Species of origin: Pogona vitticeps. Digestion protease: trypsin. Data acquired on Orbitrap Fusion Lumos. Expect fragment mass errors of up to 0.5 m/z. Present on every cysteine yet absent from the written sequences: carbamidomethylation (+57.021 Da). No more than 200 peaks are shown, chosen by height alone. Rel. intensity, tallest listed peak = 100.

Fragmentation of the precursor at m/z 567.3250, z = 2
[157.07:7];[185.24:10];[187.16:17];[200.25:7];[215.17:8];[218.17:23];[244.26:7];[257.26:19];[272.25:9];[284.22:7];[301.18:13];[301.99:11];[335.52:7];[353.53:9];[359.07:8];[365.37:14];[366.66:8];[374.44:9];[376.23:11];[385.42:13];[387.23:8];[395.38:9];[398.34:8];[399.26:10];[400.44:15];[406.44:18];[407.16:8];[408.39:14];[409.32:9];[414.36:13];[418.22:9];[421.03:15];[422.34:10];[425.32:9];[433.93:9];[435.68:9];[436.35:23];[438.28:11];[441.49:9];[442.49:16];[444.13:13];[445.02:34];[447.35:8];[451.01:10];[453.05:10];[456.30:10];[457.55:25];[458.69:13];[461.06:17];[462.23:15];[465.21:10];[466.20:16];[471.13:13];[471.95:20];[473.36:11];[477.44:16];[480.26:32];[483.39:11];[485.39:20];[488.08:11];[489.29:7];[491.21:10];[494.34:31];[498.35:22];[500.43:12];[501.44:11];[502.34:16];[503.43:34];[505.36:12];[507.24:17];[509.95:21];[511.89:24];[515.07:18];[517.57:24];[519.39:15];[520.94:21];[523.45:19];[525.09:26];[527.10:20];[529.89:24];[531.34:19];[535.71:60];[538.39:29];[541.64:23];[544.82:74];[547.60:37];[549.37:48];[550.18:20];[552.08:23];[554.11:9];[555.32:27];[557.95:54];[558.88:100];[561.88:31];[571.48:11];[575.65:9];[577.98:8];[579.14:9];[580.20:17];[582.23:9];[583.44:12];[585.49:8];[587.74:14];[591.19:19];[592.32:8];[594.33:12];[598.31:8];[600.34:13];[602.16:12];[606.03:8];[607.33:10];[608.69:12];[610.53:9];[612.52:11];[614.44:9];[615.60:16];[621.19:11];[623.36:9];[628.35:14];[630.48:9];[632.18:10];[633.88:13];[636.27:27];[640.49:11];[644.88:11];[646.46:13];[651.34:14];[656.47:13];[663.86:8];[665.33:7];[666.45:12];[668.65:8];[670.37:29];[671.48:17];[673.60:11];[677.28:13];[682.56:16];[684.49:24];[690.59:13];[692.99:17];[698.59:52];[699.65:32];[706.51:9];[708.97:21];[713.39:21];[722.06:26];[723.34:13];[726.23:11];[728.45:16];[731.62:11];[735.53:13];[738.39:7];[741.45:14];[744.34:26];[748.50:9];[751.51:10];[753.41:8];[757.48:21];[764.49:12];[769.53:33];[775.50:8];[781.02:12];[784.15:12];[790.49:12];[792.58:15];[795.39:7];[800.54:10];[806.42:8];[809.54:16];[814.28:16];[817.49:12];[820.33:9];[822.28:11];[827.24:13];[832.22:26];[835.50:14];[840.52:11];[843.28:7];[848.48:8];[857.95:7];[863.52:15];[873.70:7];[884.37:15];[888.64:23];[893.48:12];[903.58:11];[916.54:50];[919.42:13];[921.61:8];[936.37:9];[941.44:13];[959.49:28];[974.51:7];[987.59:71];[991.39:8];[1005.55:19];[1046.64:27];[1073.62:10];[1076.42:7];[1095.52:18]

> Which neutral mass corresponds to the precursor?
Mass (neutral) 1132.635 Da, computed as (m/z − 1.00728) × 2.

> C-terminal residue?
Lysine (K).

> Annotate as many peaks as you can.
200.25: y2-H2O+
218.17: y2+
399.26: b3+
436.35: y4+
480.26: b4-H2O+
494.34: b9++
498.35: b4+
698.59: b6+
735.53: y7+
751.51: b7-H2O+
769.53: b7+
863.52: y8+
916.54: b8+
987.59: b9+

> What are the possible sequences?
NRKVAEAFAK, 0.99

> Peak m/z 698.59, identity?
That's b6+ at m/z 698.59, in other words the first 6 residues (NRKVAE), charge 1+.

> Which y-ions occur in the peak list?
y2, y4, y7 and y8.